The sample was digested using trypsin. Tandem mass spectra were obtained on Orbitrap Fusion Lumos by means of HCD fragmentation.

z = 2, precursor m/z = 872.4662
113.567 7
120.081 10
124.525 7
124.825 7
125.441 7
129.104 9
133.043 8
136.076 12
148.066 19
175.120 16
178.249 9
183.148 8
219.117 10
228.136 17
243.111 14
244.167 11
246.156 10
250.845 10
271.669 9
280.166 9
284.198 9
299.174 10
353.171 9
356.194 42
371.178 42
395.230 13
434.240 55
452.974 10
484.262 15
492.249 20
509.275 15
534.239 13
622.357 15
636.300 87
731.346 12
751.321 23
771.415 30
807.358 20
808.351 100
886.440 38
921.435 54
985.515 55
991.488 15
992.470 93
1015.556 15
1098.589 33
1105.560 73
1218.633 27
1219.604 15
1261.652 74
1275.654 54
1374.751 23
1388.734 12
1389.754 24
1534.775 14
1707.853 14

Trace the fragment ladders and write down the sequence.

Precursor (2+) at m/z 872.4662: neutral mass 1742.918 Da.

Start at 19.018 (water plus a proton) and follow the y series from the C-terminus:
y1 175.120: +156.102 = R
y2 246.156: +71.036 = A
y4 434.240: +188.084 = possibly S + T
y6 636.300: +202.060 = possibly A + M, or D + S
y7 751.321: +115.021 = maybe D
y8 808.351: +57.030 = G
y9 921.435: +113.084 = L/I
y10 992.470: +71.035 = A
y11 1105.560: +113.090 = L/I
y12 1218.633: +113.073 = L/I
y13 1275.654: +57.021 = G
y14 1388.734: +113.080 = L/I
How far from the last y ion to MH+? 355.19 = residues left unassigned

Reading from the N-terminal end, the b series starts at a proton (1.007):
b2 228.136: +227.129 = possibly A + R, or L/I + N, or Q + V
b3 356.194: +128.058 = Q

Result: [gap 227.129]QLGLLALG[gap 115.021][gap 202.060][gap 188.084]AR, incomplete where a mass is shown. L stands for leucine or isoleucine, which have the same mass.

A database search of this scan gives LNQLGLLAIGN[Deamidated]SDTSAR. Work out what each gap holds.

LN weighs 227.127, for the gap of 227.129.
N[Deamidated] weighs 115.027, for the gap of 115.021.
SD weighs 202.059, for the gap of 202.060.
TS weighs 188.080, for the gap of 188.084.
Total: 1742.916 Da calculated, 1742.918 Da from the precursor.

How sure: 99%
Labelled peaks: y_1 175.120, y_2 246.156, y_4 434.240, y_6 636.300, y_7 751.321, y_8 808.351, y_9 921.435, y_10 992.470, y_11 1105.560, y_12 1218.633, y_13 1275.654, y_14 1388.734, b_2 228.136, b_3 356.194, b_5-NH3 509.275, b_6-NH3 622.357, int NQ 243.111, int LGL 284.198, int QLG 299.174